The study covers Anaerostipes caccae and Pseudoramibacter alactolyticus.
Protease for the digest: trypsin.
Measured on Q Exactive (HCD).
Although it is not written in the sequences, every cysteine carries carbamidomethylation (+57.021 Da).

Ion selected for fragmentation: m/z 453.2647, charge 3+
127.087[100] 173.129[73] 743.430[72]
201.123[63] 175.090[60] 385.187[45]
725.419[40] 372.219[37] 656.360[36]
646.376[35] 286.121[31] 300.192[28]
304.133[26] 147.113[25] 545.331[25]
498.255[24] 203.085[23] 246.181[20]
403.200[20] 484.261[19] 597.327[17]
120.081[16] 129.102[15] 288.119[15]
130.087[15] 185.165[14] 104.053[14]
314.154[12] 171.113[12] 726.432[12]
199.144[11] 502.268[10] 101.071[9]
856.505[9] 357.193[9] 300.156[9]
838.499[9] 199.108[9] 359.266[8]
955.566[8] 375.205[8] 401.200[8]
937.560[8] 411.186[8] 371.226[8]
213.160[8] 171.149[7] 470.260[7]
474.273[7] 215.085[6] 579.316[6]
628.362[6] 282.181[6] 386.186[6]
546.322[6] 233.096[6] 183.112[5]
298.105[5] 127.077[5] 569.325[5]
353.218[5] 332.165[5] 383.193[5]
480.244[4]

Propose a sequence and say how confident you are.
* AMTVVLPTGEIVK - 0.99

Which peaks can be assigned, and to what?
[(147.11, "y1"), (246.18, "y2"), (359.27, "y3"), (545.33, "y5"), (646.38, "y6"), (743.43, "y7"), (372.22, "y7++"), (856.51, "y8"), (203.09, "b2"), (304.13, "b3"), (403.20, "b4"), (502.27, "b5"), (129.10, "y1-H2O"), (130.09, "y1-NH3"), (628.36, "y6-H2O"), (725.42, "y7-H2O"), (838.50, "y8-H2O"), (286.12, "b3-H2O"), (385.19, "b4-H2O"), (484.26, "b5-H2O"), (175.09, "a2"), (375.21, "a4"), (474.27, "a5"), (171.11, "PT-CO internal"), (171.15, "VV-CO internal"), (173.13, "TV-CO internal"), (183.11, "TV-H2O internal"), (185.17, "VL-CO internal"), (199.11, "PT internal"), (199.14, "VV internal"), (201.12, "TV internal"), (213.16, "VL internal"), (215.09, "MT-H2O internal"), (233.10, "MT internal"), (282.18, "TVV-H2O internal"), (288.12, "TGE internal"), (300.16, "GEI internal"), (300.19, "TVV internal"), (314.15, "MTV-H2O internal"), (332.17, "MTV internal"), (401.20, "TGEI internal"), (498.26, "PTGEI internal"), (597.33, "PTGEIV internal"), (104.05, "imm M")]

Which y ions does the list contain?
y1, y2, y3, y5, y6, y7 and y8.

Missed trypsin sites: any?
There are none.